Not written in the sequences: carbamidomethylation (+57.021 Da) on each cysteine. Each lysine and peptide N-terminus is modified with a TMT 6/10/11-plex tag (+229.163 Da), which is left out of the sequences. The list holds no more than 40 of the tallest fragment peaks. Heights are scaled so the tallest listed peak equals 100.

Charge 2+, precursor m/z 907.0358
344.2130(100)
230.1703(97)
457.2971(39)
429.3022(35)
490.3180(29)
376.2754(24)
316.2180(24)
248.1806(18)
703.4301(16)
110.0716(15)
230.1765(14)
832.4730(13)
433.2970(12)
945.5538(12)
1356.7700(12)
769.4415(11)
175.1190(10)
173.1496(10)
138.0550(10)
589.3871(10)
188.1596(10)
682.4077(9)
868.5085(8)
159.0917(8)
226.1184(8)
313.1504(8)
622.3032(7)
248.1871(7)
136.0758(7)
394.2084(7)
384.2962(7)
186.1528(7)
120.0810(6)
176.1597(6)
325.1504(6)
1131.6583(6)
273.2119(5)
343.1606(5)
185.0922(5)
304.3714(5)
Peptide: NLPQSVIENVGGK
Probability: 0.99
Next best: n/a
Monoisotopic mass: 1812.0511 Da
Matched intensity: 75%
Bonds covered: 11 of 12
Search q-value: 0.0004
Protein's organism: Homo sapiens
Precursor neutral mass: 1812.057 Da
Residues whose order the peaks leave open: P3-Q4
Annotated peaks:
ion	m/z
internal PQ	226.1184
intact tag	230.1703
internal PQS	313.1504
a1	316.2180
internal ENV-H2O	325.1504
internal ENV	343.1606
b1	344.2130
y1	376.2754
a2	429.3022
y2	433.2970
b2	457.2971
y3	490.3180
y4	589.3871
b4	682.4077
y5	703.4301
b5	769.4415
y6	832.4730
b6	868.5085
y7	945.5538
y9	1131.6583
y11	1356.7700

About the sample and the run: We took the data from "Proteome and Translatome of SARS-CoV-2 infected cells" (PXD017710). The sample material stems from Homo sapiens. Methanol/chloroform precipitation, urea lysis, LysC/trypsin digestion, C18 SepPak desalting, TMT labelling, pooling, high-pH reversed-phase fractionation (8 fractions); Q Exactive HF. The protease used was trypsin. Fragmentation was carried out by HCD, with Q Exactive HF as the instrument.